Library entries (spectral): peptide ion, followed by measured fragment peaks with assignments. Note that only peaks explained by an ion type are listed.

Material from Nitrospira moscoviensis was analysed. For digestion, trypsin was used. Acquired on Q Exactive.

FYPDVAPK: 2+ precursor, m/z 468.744
(70.066, 402) <imm. P> | (72.081, 170) <imm. V> | (84.081, 179) <imm. K-NH3> | (120.080, 565) <imm. F> | (129.102, 335) <y1-H2O+> | (130.086, 41) <y1-NH3+>
(136.075, 1000) <imm. Y> | (147.112, 84) <y1+> | (213.086, 113) <PD internal> | (226.153, 60) <y2-H2O+> | (244.164, 347) <y2+> | (283.143, 333) <a2+>
(286.139, 34) <DVA internal> | (312.154, 163) <PDV internal> | (313.677, 114) <y6++> | (315.201, 81) <y3+> | (383.191, 103) <PDVA internal> | (414.269, 68) <y4+>
(626.349, 172) <y6+>
P(correct): 99%

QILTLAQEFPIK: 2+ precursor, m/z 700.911
(101.071, 130) <a1+> | (120.080, 752) <imm. F> | (129.102, 279) <y1-H2O+> | (130.086, 192) <y1-NH3+> | (147.112, 484) <y1+> | (157.133, 115) <LA-CO internal>
(183.149, 227) <PI-CO internal> | (185.127, 110) <LA internal> | (187.143, 522) <LT-CO internal> | (197.127, 443) <LT-H2O internal> | (200.102, 157) <AQ internal> | (211.143, 156) <PI internal>
(215.138, 407) <LT internal> | (225.121, 116) <b2-NH3+> | (329.142, 104) <AQE internal> | (338.206, 286) <b3-NH3+> | (357.248, 1000) <y3+> | (439.253, 552) <b4-NH3+>
(504.318, 424) <y4+> | (633.353, 157) <y5+> | (744.387, 113) <y6-NH3+> | (832.452, 863) <y7+> | (945.533, 278) <y8+>
P(correct): 99%